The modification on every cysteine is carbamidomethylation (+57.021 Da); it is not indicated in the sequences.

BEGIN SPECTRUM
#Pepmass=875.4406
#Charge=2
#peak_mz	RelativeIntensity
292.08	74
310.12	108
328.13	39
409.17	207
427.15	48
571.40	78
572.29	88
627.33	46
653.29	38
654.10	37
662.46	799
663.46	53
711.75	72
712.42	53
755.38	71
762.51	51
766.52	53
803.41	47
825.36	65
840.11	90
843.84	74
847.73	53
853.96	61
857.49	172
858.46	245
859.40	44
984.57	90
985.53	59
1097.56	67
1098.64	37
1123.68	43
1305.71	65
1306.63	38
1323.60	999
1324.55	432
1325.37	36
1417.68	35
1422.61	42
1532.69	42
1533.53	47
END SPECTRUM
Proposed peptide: (ac)-ALTVPELTQQM(ox)FDAK
Probability: 80%
Identified fragments:
1323.60	y11
662.46	y11++
1324.55	y11 iso1
409.17	b4-H2O
310.12	b3-H2O
984.57	y8
755.38	y6
1097.56	y9
1305.71	y11-H2O
985.53	y8 iso1
766.52	b7
762.51	y13++
427.15	b4
1533.53	b13 iso1
627.33	y5
1123.68	b10
1422.61	y12
1532.69	b13
328.13	b3
653.29	b6
1098.64	y9 iso1
1417.68	b12

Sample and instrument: Species sampled: Homo sapiens. Digestion was done with trypsin. The fragment scans are low resolution (about ±0.5 m/z).